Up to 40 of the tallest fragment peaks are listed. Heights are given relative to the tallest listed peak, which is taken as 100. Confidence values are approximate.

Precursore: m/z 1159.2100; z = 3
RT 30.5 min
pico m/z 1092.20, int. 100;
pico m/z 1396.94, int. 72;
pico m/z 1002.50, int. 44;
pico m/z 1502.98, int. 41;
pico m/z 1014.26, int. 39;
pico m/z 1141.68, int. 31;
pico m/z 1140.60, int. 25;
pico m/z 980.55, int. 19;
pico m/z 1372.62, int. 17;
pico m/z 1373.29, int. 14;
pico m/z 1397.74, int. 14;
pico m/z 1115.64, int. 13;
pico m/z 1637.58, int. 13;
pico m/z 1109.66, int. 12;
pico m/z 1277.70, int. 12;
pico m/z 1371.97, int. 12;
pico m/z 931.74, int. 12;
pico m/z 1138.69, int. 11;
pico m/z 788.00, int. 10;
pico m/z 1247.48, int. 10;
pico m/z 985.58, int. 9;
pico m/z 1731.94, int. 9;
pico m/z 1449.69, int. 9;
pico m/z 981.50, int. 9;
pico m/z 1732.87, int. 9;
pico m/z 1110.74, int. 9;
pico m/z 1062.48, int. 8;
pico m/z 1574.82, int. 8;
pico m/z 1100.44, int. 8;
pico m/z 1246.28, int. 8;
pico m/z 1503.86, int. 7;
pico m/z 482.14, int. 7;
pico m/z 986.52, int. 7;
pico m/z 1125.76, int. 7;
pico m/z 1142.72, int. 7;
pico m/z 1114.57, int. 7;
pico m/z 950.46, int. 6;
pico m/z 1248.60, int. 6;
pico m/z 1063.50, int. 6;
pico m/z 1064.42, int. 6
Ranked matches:
  TTPGDPDPEQKPGEPPEEPEAPAEPGAPEPERK [0.90]
Modifications: none | Share of listed intensity explained: 64% | Backbone bonds with an ion: 9 of 32 | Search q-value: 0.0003 | Protein match: Uncharacterized protein (CHLRE_07g334600v5, A0A2K3DK36) | Neutral mass: 3474.608 Da
Peak annotations: 788.00 = y15^2+ | 931.74 = y26^3+ | 980.55 = y9 | 981.50 = y9 M+1 | 1002.50 = y28^3+ | 1014.26 = y19^2+ | 1092.20 = y31^3+ | 1100.44 = b21^2+ | 1109.66 = y10 | 1110.74 = y10 M+1 | 1125.76 = y32^3+ | 1138.69 = a11 | 1277.70 = y12 | 1396.94 = y26^2+ | 1449.69 = b14 | 1502.98 = y28^2+ | 1574.82 = y15 | 1637.58 = y31^2+

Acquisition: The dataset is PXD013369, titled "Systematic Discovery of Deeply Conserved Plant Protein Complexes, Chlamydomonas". The sample was sourced from Chlamydomonas reinhardtii. The proteins underwent trypsin digestion. Fragmentation | CID. Fragment tolerance: 0.5 m/z.